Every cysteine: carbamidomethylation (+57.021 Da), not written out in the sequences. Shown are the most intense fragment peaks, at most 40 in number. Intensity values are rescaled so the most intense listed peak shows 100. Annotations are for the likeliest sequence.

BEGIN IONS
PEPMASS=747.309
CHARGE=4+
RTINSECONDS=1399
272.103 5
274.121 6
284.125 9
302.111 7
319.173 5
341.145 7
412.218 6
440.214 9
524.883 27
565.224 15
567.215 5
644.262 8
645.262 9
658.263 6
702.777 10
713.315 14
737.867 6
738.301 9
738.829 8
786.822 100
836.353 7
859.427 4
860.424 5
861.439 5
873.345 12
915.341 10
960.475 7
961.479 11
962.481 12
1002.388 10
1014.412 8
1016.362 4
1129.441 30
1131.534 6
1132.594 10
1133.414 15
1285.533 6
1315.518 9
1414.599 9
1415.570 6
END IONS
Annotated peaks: 274.121: b2; 284.125: int. PAD; 302.111: int. DW; 319.173: y3; 341.145: int. PADG; 440.214: int. PADGV; 524.883: y14+++; 565.224: b10++; 567.215: y9++; 645.262: y11++; 658.263: b11++; 702.777: y12++; 713.315: y6; 738.301: y13++; 786.822: y14++; 836.353: y15++; 873.345: y7; 915.341: b8; 1002.388: y8; 1014.412: b9; 1129.441: b10; 1315.518: b11; 1414.599: b12
Best hit: ICTHGDCAVDWVPADGVMECPCHGSR, 99%
Molecular formula: C121H184N38O41S5
Calculated monoisotopic mass: 2985.2085 Da
Backbone bonds with an ion: 14 of 25
Protein: Iron-sulfur cluster-binding protein, Rieske family (MXAN_6572, Q1CY29)
Residues: 104-129
Protein's organism: Myxococcus xanthus
Residues the ladder does not order: I1-C2, T3-A8, G16-V17, P21-H23, G24-R26

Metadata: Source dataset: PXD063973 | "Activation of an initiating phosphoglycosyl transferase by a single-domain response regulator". The specimen is from Myxococcus xanthus DK 1622. Sample conditions: strain: DK1622 background; material: cells. The protein sample was treated with trypsin for digestion. Spectra from Orbitrap Exploris 480, fragmentation method HCD.